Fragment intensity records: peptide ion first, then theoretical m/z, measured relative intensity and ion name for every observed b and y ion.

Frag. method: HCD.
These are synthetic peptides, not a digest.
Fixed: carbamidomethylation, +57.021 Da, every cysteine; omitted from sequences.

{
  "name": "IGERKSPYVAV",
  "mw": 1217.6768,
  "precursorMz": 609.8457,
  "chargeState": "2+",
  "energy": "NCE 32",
  "peak_mz": [118.086, 171.113, 189.123, 288.192, 300.155, 336.195, 384.722, 451.255, 456.257, 460.272, 466.253, 515.788, 524.793, 548.308, 551.306, 553.304, 584.352, 671.383, 763.435, 768.436, 919.536, 931.500, 1030.568, 1048.579, 1101.605, 1105.600],
  "height": [0.105, 0.250, 0.349, 0.053, 0.019, 0.029, 0.058, 0.010, 0.049, 0.018, 0.555, 1.000, 0.010, 0.040, 0.501, 0.034, 0.093, 0.169, 0.007, 0.022, 0.004, 0.244, 0.178, 0.004, 0.034, 0.015],
  "label": ["y1", "b2", "y2", "y3", "b3", "b6 2+", "b7 2+", "y4", "b4", "y8 2+", "b8 2+", "b9 2+", "y9 2+", "y5", "b10 2+", "y10 2+", "b5", "b6", "y7", "b7", "y8", "b8", "b9", "y9", "b10", "y10"]
}

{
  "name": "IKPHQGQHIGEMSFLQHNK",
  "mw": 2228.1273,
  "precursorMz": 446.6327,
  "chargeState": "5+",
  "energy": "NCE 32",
  "peak_mz": [147.113, 199.611, 238.653, 242.186, 261.156, 263.640, 309.503, 320.182, 347.198, 366.205, 393.716, 395.222, 398.215, 409.219, 437.233, 463.751, 476.298, 502.753, 526.273, 567.274, 595.785, 613.325, 630.972, 639.357, 652.327, 678.846, 720.856, 722.362, 786.426, 789.437, 795.896, 813.396, 873.458, 926.495, 1004.498, 1190.562],
  "height": [0.145, 0.079, 0.027, 0.197, 0.764, 0.031, 0.024, 0.152, 0.041, 0.036, 0.167, 0.029, 1.000, 0.209, 0.199, 0.280, 0.028, 0.155, 0.505, 0.028, 0.225, 0.523, 0.042, 0.596, 0.085, 0.137, 0.023, 0.130, 0.263, 0.075, 0.044, 0.079, 0.314, 0.045, 0.112, 0.079],
  "label": ["y1", "y3 2+", "b4 2+", "b2", "y2", "y4 2+", "b8 3+", "y5 2+", "b9 3+", "b10 3+", "y6 2+", "b7 2+", "y3", "b11 3+", "y7 2+", "b8 2+", "b4", "y8 2+", "y4", "y9 2+", "y10 2+", "b11 2+", "y16 3+", "y5", "y11 2+", "b12 2+", "y12 2+", "b13 2+", "y6", "b7", "b14 2+", "y14 2+", "y7", "b8", "y8", "y10"]
}

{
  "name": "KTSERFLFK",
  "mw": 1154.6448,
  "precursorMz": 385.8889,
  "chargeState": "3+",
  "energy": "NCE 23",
  "peak_mz": [147.113, 230.150, 277.670, 294.181, 301.666, 317.182, 355.721, 375.201, 407.265, 420.242, 431.743, 446.225, 463.758, 505.277, 514.282, 554.334, 710.435, 749.394, 839.477, 862.478, 926.509],
  "height": [0.102, 0.004, 0.002, 0.052, 0.005, 0.001, 0.019, 0.011, 0.007, 0.009, 0.044, 0.004, 0.207, 0.136, 1.000, 0.010, 0.004, 0.002, 0.007, 0.007, 0.004],
  "label": ["y1", "b2", "y4 2+", "y2", "b5 2+", "b3", "y5 2+", "b6 2+", "y3", "y6 2+", "b7 2+", "b4", "y7 2+", "b8 2+", "y8 2+", "y4", "y5", "b6", "y6", "b7", "y7"]
}

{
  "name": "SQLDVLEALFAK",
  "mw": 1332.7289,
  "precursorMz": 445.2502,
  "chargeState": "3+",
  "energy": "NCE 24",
  "peak_mz": [147.113, 218.150, 365.218, 396.237, 445.771, 478.302, 549.340, 678.382, 791.466],
  "height": [0.030, 0.022, 0.036, 0.057, 0.156, 0.037, 0.147, 1.000, 0.281],
  "label": ["y1", "y2", "y3", "y7 2+", "y8 2+", "y4", "y5", "y6", "y7"]
}

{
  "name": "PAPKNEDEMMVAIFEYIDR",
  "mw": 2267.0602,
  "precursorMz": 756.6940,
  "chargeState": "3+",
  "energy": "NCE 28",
  "peak_mz": [169.097, 175.119, 290.146, 441.204, 506.724, 566.293, 572.244, 621.778, 657.297, 695.336, 842.404, 881.400, 955.488, 1026.526, 1125.594, 1143.481, 1256.634, 1313.586],
  "height": [0.104, 0.179, 0.053, 0.056, 0.278, 0.290, 0.317, 0.206, 0.312, 0.385, 1.000, 0.059, 0.574, 0.655, 0.221, 0.156, 0.049, 0.067],
  "label": ["b2", "y1", "y2", "b8 2+", "b9 2+", "y4", "b10 2+", "b11 2+", "b12 2+", "y5", "y6", "b8", "y7", "y8", "y9", "b10", "y10", "b12"]
}

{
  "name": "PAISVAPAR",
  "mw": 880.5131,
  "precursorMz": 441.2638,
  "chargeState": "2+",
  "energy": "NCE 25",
  "peak_mz": [169.097, 175.119, 246.156, 257.161, 282.181, 300.677, 343.209, 357.219, 369.213, 392.737, 414.246, 468.282, 513.314, 539.319, 600.346, 707.409, 713.430, 784.468],
  "height": [0.987, 0.030, 0.004, 0.004, 0.344, 0.004, 0.140, 0.047, 0.131, 0.005, 0.397, 0.039, 0.278, 0.028, 1.000, 0.003, 0.667, 0.283],
  "label": ["b2", "y1", "y2", "y5 2+", "b3", "y6 2+", "y3", "y7 2+", "b4", "y8 2+", "y4", "b5", "y5", "b6", "y6", "b8", "y7", "y8"]
}

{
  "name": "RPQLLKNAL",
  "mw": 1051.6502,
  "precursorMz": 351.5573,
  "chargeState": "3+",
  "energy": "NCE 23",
  "peak_mz": [132.102, 191.614, 203.139, 248.156, 254.161, 279.684, 304.698, 317.182, 336.226, 368.745, 382.220, 425.767, 445.277, 461.285, 495.304, 558.361, 608.388, 671.445, 736.483],
  "height": [0.303, 0.194, 0.044, 0.016, 1.000, 0.048, 0.011, 0.062, 0.012, 0.041, 0.836, 0.168, 0.495, 0.558, 0.426, 0.466, 0.289, 0.102, 0.195],
  "label": ["y1", "b3 2+", "y2", "b4 2+", "b2", "y5 2+", "b5 2+", "y3", "y6 2+", "b6 2+", "b3", "b7 2+", "y4", "b8 2+", "b4", "y5", "b5", "y6", "b6"]
}